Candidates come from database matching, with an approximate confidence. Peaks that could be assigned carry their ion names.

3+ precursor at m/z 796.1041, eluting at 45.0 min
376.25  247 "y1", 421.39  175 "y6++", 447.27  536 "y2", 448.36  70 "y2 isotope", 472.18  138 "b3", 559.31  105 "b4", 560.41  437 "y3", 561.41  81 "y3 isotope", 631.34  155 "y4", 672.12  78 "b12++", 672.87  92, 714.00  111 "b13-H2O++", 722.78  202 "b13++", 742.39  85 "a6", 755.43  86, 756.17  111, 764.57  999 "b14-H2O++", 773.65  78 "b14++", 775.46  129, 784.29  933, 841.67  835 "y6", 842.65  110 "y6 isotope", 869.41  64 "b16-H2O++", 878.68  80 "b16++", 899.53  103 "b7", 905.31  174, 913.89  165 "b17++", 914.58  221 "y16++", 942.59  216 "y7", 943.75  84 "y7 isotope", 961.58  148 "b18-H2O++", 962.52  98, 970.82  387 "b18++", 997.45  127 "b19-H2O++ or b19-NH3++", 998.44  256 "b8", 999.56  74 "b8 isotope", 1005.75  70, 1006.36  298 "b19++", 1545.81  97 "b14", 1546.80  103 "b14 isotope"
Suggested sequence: (tmt)-NGASPNEVSSNGTTPLAIAK(tmt)
Match confidence: 99%
Modified residues: a TMT 6/10/11-plex tag on the N-terminus and a TMT 6/10/11-plex tag on K20; Calculated mass: 2385.2905 Da; Bonds covered: 11 of 19; Source protein: Ankyrin-1 (Ank1, Q02357); Neutral mass: 2385.290 Da; Residues whose order the peaks leave open: N1-A3, P5-E7, S9-G12, P15-L16

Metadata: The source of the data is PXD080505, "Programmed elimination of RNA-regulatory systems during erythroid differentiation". Species listed for the study: Homo sapiens and Mus musculus. Sample conditions: material: sorted blood reticulocytes; method: TMT multiplexed, SPS-MS3 with FAIMS; fraction: BPRP fraction 05. Digestion of the proteins employed trypsin. Precursors were fragmented using CID. MS2 resolution: low (0.5 m/z tolerance).